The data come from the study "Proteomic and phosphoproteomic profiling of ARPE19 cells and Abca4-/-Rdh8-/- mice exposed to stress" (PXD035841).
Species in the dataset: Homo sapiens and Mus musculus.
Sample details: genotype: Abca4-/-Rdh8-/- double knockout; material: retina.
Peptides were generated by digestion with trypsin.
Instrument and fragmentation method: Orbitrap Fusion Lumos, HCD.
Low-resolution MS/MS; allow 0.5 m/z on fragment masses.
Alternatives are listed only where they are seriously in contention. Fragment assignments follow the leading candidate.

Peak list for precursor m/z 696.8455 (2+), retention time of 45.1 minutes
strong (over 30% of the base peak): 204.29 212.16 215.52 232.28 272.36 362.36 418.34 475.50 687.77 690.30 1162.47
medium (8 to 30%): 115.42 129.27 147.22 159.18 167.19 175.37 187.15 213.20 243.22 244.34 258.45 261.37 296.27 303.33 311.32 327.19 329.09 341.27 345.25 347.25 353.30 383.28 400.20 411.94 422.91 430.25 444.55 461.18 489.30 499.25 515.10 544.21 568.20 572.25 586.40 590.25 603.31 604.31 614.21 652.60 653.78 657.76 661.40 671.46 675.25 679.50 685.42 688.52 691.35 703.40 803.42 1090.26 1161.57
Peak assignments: 175.37 is y1 +R; 345.25 is y3 +LG; 303.33 is b3 +C[+57.0215]AA; 418.34 is b4 +D; 489.30 is b5 +A; 400.20 is b4-H2O; 675.25 is b7-H2O; 803.42 is b8-H2O; 204.29 is a2; 461.18 is a5; 232.28 is y2 or b2; 1161.57 is b11 or y11; 687.77 is parent-H2O++
Candidate: C[+57.0215]AADAGM[+15.9949]KRALGR
ID confidence: 0.99
Elemental formula: C54H97N21O18S2
Precursor error: +0.2 ppm
Intensity explained: 28%
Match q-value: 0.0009
Protein's organism: Homo sapiens
Neutral mass: 1391.676 Da
Residues whose order the peaks leave open: C1-A3, G6-A10, L11-G12